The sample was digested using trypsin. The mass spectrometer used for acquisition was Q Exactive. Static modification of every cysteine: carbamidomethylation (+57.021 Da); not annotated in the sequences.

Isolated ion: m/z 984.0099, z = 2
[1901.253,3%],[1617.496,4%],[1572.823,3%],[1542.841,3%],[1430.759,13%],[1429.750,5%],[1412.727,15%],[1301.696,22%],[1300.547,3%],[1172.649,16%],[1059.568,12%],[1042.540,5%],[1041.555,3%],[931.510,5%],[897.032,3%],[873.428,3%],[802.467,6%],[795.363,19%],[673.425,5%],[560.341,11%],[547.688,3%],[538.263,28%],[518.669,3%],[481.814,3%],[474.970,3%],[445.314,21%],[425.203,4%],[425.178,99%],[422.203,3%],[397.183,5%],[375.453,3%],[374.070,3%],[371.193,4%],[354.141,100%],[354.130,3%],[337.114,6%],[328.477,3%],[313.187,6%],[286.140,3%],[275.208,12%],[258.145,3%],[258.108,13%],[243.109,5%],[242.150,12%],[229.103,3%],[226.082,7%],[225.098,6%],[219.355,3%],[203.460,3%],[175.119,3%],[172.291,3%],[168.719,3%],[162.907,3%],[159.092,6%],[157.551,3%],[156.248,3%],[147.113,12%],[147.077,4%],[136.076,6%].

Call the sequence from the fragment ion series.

The neutral mass is 1966.005 Da for the 2+ precursor at m/z 984.0099.

With water plus a proton (19.018) as the starting point, the y ladder from the C-terminus reads:
y1 147.113: +128.095 = K
y2 275.208: +128.095 = K
y4 445.314: +170.106 = a gap that may be A + V, or G + L/I (this step gives no order)
y5 560.341: +115.027 = D
y6 673.425: +113.084 = L/I
y7 802.467: +129.042 = E
y8 931.510: +129.043 = E
y9 1059.568: +128.058 = Q
y10 1172.649: +113.081 = L/I
y11 1301.696: +129.047 = E
y12 1429.750: +128.054 = Q
y13 1542.841: +113.091 = L/I
Between the last y ion and the whole peptide (MH+): 424.17 = a gap of unknown composition

b series | from N-terminus | start H+ (1.007):
b(n) 226.082: +225.075 = a gap of unknown composition
b(n) 354.141: +128.059 = Q
b(n) 425.178: +71.037 = A
b(n) 538.263: +113.085 = L/I
b(n) 795.363: +257.100 = a gap that may be A + W, or C(+57.02) + P, or E + Q (this step gives no order)

From these steps alone: {225.075}QALQELQEELD{170.106}KK. I and L are not distinguished.

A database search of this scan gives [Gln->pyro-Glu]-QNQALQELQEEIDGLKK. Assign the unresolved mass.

The gap of 225.075 is [Gln->pyro-Glu]-QN, calculated 225.075.
The gap of 170.106 is GL, calculated 170.106.
Calculated mass 1966.001 Da; observed 1966.005 Da.

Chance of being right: 0.99
Ions assigned: 147.11: y1; 226.08: b2; 242.15: LQ internal; 243.11: NQ internal; 258.11: QE internal; 275.21: y2; 286.14: IDG internal; 313.19: QAL internal; 337.11: b3-NH3; 354.14: b3; 371.19: LQE internal; 397.18: a4; 425.18: b4; 445.31: y4; 538.26: b5; 560.34: y5; 673.43: y6; 795.36: b7; 802.47: y7; 931.51: y8; 1041.56: y9-H2O; 1042.54: y9-NH3; 1059.57: y9; 1172.65: y10; 1301.70: y11; 1412.73: y12-NH3; 1429.75: y12; 1542.84: y13